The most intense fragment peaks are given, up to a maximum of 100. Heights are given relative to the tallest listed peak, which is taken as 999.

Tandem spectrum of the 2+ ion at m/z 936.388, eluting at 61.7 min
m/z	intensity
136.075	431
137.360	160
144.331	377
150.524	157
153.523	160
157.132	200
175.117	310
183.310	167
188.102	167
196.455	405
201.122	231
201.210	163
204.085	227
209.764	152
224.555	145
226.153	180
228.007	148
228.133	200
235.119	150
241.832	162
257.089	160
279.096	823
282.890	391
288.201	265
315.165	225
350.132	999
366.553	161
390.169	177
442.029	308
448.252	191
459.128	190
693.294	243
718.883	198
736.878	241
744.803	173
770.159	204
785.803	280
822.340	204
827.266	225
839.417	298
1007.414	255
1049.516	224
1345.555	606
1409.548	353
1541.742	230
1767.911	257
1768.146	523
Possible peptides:
1. YDALGEDTNAEM(+15.99)GAENR (high, 90%)
Calculated mass: 1870.7639 Da | Share of listed intensity explained: 33% | Backbone bonds with an ion: 7 of 16 | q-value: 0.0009 | Source protein: Nucleolar protein 58 (NOP58, A0A671Z2C6) | Location: 373-389 | Observed mass: 1870.761 Da | Residues whose order the peaks leave open: Y1-D2, G5-T8, N9-A10, M12-N16
Ions assigned: {"350.132": "b3", "279.096": "b2", "1345.555": "y13-CH4SO", "136.075": "imm(Y)", "1409.548": "y13", "175.117": "y1", "1007.414": "y9", "693.294": "y6", "822.340": "y7"}

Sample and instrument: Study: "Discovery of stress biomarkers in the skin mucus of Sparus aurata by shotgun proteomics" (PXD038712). The analysed material came from Sparus aurata. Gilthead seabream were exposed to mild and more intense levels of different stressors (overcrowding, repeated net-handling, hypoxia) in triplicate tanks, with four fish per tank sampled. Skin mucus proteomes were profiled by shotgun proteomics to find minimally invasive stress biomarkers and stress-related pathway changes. Sample conditions: material: skin mucus; treatment: repeated net-handling. Digestion protease: trypsin. MS used: Q Exactive.